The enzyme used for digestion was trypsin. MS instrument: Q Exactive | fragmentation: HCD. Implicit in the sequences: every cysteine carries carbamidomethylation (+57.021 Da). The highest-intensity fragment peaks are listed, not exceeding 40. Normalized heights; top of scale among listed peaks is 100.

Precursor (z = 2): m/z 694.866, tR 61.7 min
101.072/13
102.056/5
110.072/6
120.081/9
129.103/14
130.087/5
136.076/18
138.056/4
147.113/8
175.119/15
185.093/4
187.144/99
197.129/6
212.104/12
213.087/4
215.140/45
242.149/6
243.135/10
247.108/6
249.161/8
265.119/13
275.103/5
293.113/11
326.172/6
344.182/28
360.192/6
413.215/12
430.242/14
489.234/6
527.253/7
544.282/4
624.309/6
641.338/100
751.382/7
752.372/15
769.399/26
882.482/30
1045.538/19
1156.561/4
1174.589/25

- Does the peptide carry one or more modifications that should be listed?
  No, there is none to report.

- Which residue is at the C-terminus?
  Arginine, R.

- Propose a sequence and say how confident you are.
  TIEYLQPNPASR, confident, 99%

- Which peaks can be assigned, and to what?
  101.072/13 imm Q
102.056/5 imm E
110.072/6 ?
120.081/9 ?
129.103/14 ?
130.087/5 ?
136.076/18 imm Y
138.056/4 ?
147.113/8 ?
175.119/15 y1
185.093/4 ?
187.144/99 a2
197.129/6 b2-H2O
212.104/12 PN internal
213.087/4 ?
215.140/45 b2
242.149/6 LQ internal
243.135/10 IE internal
247.108/6 ?
249.161/8 ?
265.119/13 EY-CO internal
275.103/5 EY-H2O internal
293.113/11 EY internal
326.172/6 b3-H2O
344.182/28 b3
360.192/6 ?
413.215/12 y4-NH3
430.242/14 y4
489.234/6 b4-H2O
527.253/7 y5-NH3
544.282/4 y5
624.309/6 y6-NH3
641.338/100 y6
751.382/7 y7-H2O
752.372/15 y7-NH3
769.399/26 y7
882.482/30 y8
1045.538/19 y9
1156.561/4 ?
1174.589/25 y10

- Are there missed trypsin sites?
  None present.